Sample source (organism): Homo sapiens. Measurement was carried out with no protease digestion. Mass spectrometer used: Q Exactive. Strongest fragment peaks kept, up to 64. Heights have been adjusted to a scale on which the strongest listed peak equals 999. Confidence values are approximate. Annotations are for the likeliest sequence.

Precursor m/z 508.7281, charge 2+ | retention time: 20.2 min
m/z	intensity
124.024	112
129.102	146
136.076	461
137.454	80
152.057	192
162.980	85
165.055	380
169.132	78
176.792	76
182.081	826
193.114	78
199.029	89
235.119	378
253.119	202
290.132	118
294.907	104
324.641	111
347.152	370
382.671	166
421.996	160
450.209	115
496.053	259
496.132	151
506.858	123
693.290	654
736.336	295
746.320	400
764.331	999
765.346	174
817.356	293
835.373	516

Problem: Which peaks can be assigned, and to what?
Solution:
- y1, 182.08
- y2, 253.12
- b2, 235.12
- b4, 450.21
- b5²⁺, 290.13
- b6, 693.29
- b6²⁺, 347.15
- b7, 764.33
- b7²⁺, 382.67
- b8, 835.37
- b7-H2O, 746.32
- b8-H2O, 817.36
- a7, 736.34
- immonium Y, 136.08

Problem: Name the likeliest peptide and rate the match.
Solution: HPSQENAAY (high)

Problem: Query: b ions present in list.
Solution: b2, b4, b5, b6, b7 and b8.